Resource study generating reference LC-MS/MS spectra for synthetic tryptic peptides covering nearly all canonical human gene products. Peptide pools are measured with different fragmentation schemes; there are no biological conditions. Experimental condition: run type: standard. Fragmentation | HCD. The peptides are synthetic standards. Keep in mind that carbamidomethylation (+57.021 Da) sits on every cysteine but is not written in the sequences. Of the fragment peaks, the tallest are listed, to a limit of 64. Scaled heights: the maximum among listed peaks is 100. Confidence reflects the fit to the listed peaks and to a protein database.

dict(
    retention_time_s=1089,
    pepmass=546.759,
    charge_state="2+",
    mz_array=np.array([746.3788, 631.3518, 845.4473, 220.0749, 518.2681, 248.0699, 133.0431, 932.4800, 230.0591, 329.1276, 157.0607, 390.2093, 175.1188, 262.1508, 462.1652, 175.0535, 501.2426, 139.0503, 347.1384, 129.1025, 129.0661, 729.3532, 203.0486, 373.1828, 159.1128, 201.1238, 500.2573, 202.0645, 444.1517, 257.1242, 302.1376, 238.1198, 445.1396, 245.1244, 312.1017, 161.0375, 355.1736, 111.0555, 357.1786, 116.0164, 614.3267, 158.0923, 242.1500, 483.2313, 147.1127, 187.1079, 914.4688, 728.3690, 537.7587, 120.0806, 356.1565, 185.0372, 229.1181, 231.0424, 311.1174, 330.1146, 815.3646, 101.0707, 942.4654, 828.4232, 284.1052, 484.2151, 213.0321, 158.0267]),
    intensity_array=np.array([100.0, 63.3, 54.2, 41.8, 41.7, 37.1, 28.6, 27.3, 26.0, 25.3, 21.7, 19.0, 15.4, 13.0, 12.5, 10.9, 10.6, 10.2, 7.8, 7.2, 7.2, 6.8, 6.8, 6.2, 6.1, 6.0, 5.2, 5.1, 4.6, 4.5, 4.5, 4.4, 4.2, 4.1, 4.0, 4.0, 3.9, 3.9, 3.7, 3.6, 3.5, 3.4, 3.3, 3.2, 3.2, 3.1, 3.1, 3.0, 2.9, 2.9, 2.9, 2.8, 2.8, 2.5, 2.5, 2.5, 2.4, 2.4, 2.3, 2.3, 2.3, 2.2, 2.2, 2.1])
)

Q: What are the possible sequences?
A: CSVDIQQSR (99%)

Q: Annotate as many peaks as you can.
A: 746.3788 y6; 631.3518 y5; 845.4473 y7; 220.0749 a2; 518.2681 y4; 248.0699 b2; 133.0431 a1; 932.4800 y8; 230.0591 b2-H2O; 329.1276 b3-H2O; 390.2093 y3; 175.1188 y1; 262.1508 y2; 462.1652 b4; 501.2426 y4-NH3; 347.1384 b3; 729.3532 y6-NH3; 373.1828 y3-NH3; 159.1128 int(SV-CO); 201.1238 int(DI-CO); 500.2573 y4-H2O; 444.1517 b4-H2O; 257.1242 int(QQ); 245.1244 y2-NH3; 357.1786 int(DIQ); 614.3267 y5-NH3; 158.0923 y1-NH3; 242.1500 int(IQ); 187.1079 int(SV); 914.4688 y8-H2O; 728.3690 y6-H2O; 537.7587 parent-H2O^2; 229.1181 int(DI); 101.0707 Q immonium; 828.4232 y7-NH3

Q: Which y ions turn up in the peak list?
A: y1, y2, y3, y4, y5, y6, y7 and y8.

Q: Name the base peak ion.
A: m/z 746.3788 is identified as y6, representing the last 6 residues (DIQQSR), charge 1+.

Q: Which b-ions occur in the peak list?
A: b2, b3 and b4.

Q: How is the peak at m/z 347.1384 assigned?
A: Peak at m/z 347.1384, assigned b3: the first 3 residues (CSV), charge 1+.